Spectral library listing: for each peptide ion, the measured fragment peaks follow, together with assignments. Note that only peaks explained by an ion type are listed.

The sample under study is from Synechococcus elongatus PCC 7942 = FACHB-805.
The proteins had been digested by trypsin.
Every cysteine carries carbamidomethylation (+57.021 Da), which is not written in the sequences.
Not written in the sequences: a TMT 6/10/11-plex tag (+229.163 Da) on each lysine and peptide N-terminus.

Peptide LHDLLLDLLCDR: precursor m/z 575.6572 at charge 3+
[110.072, 106] imm H
[112.087, 25] imm R-NH3
[133.043, 24] imm C(cam)
[158.093, 37] y_1-NH3
[175.119, 252] y_1
[199.181, 55] internal-LL-CO
[201.123, 95] internal-DL-CO
[227.176, 28] internal-LL
[229.119, 83] internal-DL
[230.170, 262] cleaved tag
[240.660, 312] b_2++
[253.093, 22] internal-HD
[273.120, 27] y_2-NH3
[276.065, 32] internal-CD
[290.146, 33] y_2
[298.174, 999] b_3++
[315.259, 44] a_1
[342.202, 76] internal-DLL
[343.254, 156] b_1
[354.716, 266] b_4++
[389.149, 18] internal-LCD
[411.258, 42] b_5++
[433.150, 106] y_3-NH3
[450.177, 127] y_3
[452.319, 22] a_2
[480.313, 108] b_2
[525.314, 30] b_7++
[546.234, 40] y_4-NH3
[563.261, 166] y_4
[595.340, 660] b_3
[676.345, 294] y_5
[680.428, 24] a_4
[708.424, 212] b_4
[774.345, 21] y_6-NH3
[791.372, 335] y_6
[793.514, 17] a_5
[821.508, 68] b_5
[904.456, 227] y_7
[1017.540, 73] y_8
[1049.620, 25] b_7
Reliability: 99%

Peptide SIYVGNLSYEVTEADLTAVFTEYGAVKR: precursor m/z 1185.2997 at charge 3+
[120.081, 189] imm F
[136.076, 649] imm Y
[175.119, 411] y_1
[183.113, 78] internal-LS-H2O
[201.124, 140] internal-LS
[213.087, 69] internal-TE-H2O
[223.108, 93] internal-SY-CO
[230.170, 999] cleaved tag
[231.098, 130] internal-TE
[251.103, 91] internal-SY
[293.114, 135] internal-YE
[317.202, 282] b_1
[380.145, 115] internal-SYE
[402.291, 123] a_2
[417.162, 101] internal-TEAD
[430.286, 298] b_2
[461.788, 69] y_6++
[593.350, 598] b_3
[664.423, 68] a_4
[692.418, 446] b_4
[735.421, 76] y_11++
[749.440, 249] b_5
[759.504, 121] y_5
[785.945, 93] y_12++
[842.485, 112] y_13++
[863.483, 546] b_6
[922.567, 260] y_6
[976.568, 381] b_7
[1045.588, 257] b_8-H2O
[1051.614, 109] y_7
[1063.599, 371] b_8
[1152.659, 273] y_8
[1208.647, 96] b_9-H2O
[1226.663, 127] b_9
[1282.708, 75] y_9-NH3
[1299.728, 496] y_9
[1355.705, 408] b_10
[1398.797, 311] y_10
[1454.772, 136] b_11
[1469.834, 248] y_11
[1570.879, 346] y_12
[1683.970, 170] y_13
[1798.994, 212] y_14
[1870.032, 142] y_15
[2100.121, 174] y_17
Reliability: 99%

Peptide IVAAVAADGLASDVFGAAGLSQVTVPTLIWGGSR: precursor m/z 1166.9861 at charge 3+
[120.081, 147] imm F
[143.118, 86] internal-VA-CO
[159.092, 66] imm W
[171.113, 137] internal-VA
[175.120, 199] y_1
[181.098, 107] internal-PT-H2O
[199.108, 87] internal-PT
[205.098, 83] internal-FG
[216.099, 212] internal-SQ
[230.171, 287] cleaved tag
[242.151, 102] internal-VAA
[244.094, 159] internal-ADG
[256.093, 65] internal-ASD-H2O
[258.109, 129] internal-AAD
[258.145, 64] internal-GLS
[274.104, 73] internal-ASD
[276.135, 91] internal-FGA
[286.140, 72] internal-DGL
[294.182, 155] internal-PTL-H2O
[311.172, 170] internal-LSQ-H2O
[312.192, 211] internal-PTL
[315.131, 114] internal-AADG
[315.260, 109] a_1
[319.174, 65] y_3
[329.183, 91] internal-LSQ
[343.255, 274] b_1
[357.178, 86] internal-VAAD
[359.169, 71] y_4-NH3
[376.195, 268] y_4
[425.276, 124] internal-PTLI
[442.323, 284] b_2
[513.361, 318] b_3
[545.247, 120] y_5-NH3
[562.274, 331] y_5
[584.398, 628] b_4
[675.357, 119] y_6
[683.466, 844] b_5
[754.503, 564] b_6
[825.540, 253] b_7
[940.569, 297] b_8
[969.521, 71] y_9-NH3
[986.543, 999] y_9
[997.590, 433] b_9
[1085.612, 128] y_10
[1110.674, 181] b_10
[1181.711, 125] b_11
[1186.660, 300] y_11
[1285.729, 128] y_12
[1383.773, 130] b_13
[1500.821, 149] y_14
[1501.824, 170] y_14 M+1
[1670.928, 98] y_16
[1671.931, 120] y_16 M+1
Reliability: 99%